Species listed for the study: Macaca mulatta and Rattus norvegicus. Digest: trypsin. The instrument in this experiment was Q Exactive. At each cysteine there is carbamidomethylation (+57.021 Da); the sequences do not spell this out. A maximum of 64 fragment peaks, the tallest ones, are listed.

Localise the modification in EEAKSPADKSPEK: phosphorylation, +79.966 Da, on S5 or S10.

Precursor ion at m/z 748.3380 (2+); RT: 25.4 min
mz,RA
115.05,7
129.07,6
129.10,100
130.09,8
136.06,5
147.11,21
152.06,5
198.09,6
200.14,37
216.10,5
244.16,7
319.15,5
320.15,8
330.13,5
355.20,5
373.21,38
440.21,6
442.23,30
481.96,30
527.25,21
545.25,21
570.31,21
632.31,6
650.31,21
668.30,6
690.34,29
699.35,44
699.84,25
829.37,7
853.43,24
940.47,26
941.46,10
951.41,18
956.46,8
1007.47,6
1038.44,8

The ion evidence from b5 at 545.25, y8 at 951.41 and b9 at 956.46 matches a modified S10 and not a modification on S5. Assigned site S10: EEAKSPADKS[Phospho]PEK.

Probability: 99%
Labelled peaks: 147.11 is y1, 373.21 is y3, 668.30 is y5, 951.41 is y8, 1038.44 is y9, 330.13 is b3, 545.25 is b5, 956.46 is b9, 129.10 is y1-H2O, 130.09 is y1-NH3, 355.20 is y3-H2O, 442.23 is y4-H3PO4, 853.43 is y8-H3PO4, 940.47 is y9-H3PO4, 440.21 is b4-H2O, 527.25 is b5-H2O, 200.14 is internal-AK